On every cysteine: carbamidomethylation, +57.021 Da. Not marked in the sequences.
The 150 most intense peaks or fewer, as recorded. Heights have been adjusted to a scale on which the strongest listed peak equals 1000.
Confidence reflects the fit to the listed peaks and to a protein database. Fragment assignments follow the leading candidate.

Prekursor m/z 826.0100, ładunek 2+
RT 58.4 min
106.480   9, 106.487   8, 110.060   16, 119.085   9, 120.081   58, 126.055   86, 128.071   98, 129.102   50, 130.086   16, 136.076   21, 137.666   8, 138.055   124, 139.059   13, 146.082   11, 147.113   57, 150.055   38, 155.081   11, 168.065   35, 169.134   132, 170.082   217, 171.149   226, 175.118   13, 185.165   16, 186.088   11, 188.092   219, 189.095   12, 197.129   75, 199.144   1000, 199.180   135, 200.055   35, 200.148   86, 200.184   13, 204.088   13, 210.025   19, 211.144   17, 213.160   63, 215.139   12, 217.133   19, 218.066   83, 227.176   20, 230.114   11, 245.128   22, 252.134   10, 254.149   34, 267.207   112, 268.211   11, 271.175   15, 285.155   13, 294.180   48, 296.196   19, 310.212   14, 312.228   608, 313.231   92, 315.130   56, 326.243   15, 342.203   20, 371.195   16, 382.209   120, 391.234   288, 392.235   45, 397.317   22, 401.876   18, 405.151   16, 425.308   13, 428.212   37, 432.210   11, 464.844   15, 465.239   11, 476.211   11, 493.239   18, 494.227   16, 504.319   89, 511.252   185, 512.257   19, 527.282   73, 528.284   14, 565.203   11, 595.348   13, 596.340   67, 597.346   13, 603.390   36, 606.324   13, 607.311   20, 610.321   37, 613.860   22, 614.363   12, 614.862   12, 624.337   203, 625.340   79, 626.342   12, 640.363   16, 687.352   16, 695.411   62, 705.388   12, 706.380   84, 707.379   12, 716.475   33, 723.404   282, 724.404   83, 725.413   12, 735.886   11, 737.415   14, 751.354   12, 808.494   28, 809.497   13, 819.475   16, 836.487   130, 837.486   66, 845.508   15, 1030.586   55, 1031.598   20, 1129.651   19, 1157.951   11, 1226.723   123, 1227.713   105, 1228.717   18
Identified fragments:
147.11: y1
294.18: y2
391.23: y3
504.32: y4
603.39: y5
716.48: y6
845.51: y7
1030.59: y9
1129.65: y10
1226.72: y11
613.86: y11^2
199.14: b2
312.23: b3
425.31: b4
129.10: y1-18
130.09: y1-17
171.15: a2
397.32: a4
169.13: PV-28 internal
185.17: VL-28 internal
186.09: GQ internal
197.13: PV internal
199.18: LI-28 internal
211.14: IP internal
213.16: VL internal
217.13: PF-28 internal
227.18: LI internal
245.13: PF internal
254.15: PVG internal
285.16: VGQ internal
310.21: IPV internal
315.13: GQE internal
326.24: VLI internal
342.20: EIV internal
371.20: QEI internal
382.21: PVGQ internal
428.21: GQEI internal
511.25: PVGQE internal
624.34: PVGQEI internal
120.08: immonium F
200.15: b2 isotope
200.18: LI-28 internal isotope
313.23: b3 isotope
392.24: y3 isotope
512.26: PVGQE internal isotope
614.36: y11^2 isotope
614.86: y11^2 2nd isotope
625.34: PVGQEI internal isotope
626.34: PVGQEI internal 2nd isotope
1031.60: y9 isotope
Best match: VVLIPVGQEIVIPFK (99%)
PTMs: none
Elemental formula: C81H135N17O19
Theoretical neutral mass: 1650.0120 Da
Explained intensity: 62%
Backbone bonds with an ion: 12 of 14
Measured neutral mass: 1650.005 Da
Order not shown by the fragments: G7-Q8

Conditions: The sample analysed here came from Homo sapiens. Sample conditions: material: ejaculated spermatozoa. Proteolytic enzyme: trypsin. The data were collected using HCD fragmentation.